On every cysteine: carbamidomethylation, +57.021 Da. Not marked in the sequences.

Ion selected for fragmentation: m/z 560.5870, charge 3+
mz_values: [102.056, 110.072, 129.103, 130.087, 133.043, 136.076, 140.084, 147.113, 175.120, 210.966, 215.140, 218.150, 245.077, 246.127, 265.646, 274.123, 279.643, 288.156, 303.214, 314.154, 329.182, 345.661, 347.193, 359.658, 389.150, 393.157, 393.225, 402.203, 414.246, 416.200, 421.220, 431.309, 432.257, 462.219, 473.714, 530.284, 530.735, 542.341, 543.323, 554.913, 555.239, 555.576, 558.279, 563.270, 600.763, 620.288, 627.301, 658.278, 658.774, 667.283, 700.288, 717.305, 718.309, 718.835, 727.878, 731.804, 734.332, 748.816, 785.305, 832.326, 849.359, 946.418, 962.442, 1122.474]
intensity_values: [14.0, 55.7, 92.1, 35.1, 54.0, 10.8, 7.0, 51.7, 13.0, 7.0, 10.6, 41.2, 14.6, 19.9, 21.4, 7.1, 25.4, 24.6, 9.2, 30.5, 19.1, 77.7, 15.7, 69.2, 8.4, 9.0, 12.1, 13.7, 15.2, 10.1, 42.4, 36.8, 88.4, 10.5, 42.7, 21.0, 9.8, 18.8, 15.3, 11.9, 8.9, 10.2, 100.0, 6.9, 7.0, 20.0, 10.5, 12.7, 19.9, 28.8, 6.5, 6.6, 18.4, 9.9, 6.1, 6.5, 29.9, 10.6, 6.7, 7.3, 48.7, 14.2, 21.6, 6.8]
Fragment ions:
  147.113 y1 +K
  218.150 y2 +A
  347.193 y3 +E
  462.219 y4 +D
  563.270 y5 +T
  620.288 y6 +G
  734.332 y7 +N
  849.359 y8 +D
  962.442 y9 +L
  1122.474 y10 +C
  421.220 b3 +RTY
  558.279 b4 +H
  279.643 b4++
  718.309 b5 +C
  359.658 b5++
  416.200 b6++ +L
  946.418 b7 +D
  473.714 b7++
  530.735 b8++ +N
  667.283 b11++ +GTD
  731.804 b12++ +E
  129.103 y1-H2O
  130.087 y1-NH3
  329.182 y3-H2O
  717.305 y7-NH3
  832.326 y8-NH3
  600.763 b10-H2O++
  658.278 b11-H2O++
  658.774 b11-NH3++
  393.225 a3
  530.284 a4
  554.913 parent-NH3+++
  245.077 int(DE)
  246.127 int(CL-CO)
  274.123 int(CL)
  389.150 int(CLD)
  102.056 Imm-E
  110.072 Imm-H
  133.043 Imm-C(cam)
  136.076 Imm-Y
Interpretation: RTYHCLDNGTDEAK (prob. 0.99)
Mods: only the fixed ones | Formula: C68H106N22O26S | Calculated mass: 1678.7369 Da | Mass error: +1.3 ppm | Bond coverage: 11 of 13 | Neutral mass: 1678.739 Da | Order not shown by the fragments: R1-Y3

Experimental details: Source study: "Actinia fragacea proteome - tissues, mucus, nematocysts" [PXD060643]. Derived from Actinia fragacea. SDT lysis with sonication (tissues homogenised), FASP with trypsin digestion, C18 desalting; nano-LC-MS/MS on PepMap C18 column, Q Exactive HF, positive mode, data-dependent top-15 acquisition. Sample conditions: extract: SDT buffer protein extract, trypsin digest. The protease used was trypsin. How were the spectra acquired? On Q Exactive HF, using HCD.